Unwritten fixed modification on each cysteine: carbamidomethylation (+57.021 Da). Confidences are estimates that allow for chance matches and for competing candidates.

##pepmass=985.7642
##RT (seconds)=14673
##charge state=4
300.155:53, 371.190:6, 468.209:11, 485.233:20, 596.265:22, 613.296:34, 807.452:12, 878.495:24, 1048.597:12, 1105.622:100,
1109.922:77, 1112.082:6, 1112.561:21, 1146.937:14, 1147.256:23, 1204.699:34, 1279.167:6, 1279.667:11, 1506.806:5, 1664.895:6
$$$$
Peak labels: y7 (807.452) | y8 +A (878.495) | y10 +GL (1048.597) | y11 +G (1105.622) | y12 +V (1204.699) | y15 +SSQ (1506.806) | y31+++ (1109.922) | b3 +LAD (300.155) | b4 +A (371.190) | b5 +N (485.233) | b6 +Q (613.296) | b5-NH3 (468.209) | b6-NH3 (596.265)
Proposed sequence: LADANQPFDVVTLHEQLDKEGLSSQVGGLAYLAELAK
Conf.: fairly confident
Elemental formula: C175H279N45O58; Calculated monoisotopic mass: 3939.0266 Da; Cleavages seen: 10 of 36; Protein match: Replicative DNA helicase (dnaB, Q88DF2); Position in protein: 68-104; Measured neutral mass: 3939.028 Da; Order not shown by the fragments: L1-D3, P7-L22, S23-Q25, G28-L29, Y31-K37

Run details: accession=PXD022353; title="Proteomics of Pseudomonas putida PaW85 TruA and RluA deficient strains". The sample was sourced from Pseudomonas putida KT2440. The sample: strain: PaW85 (KT2440 isogenic); material: whole cells; genotype: rluA deletion; medium: M9 glucose + casamino acids; time: mid-log phase. The proteins underwent trypsin digestion. The experiment used LTQ Orbitrap XL as its mass spectrometer.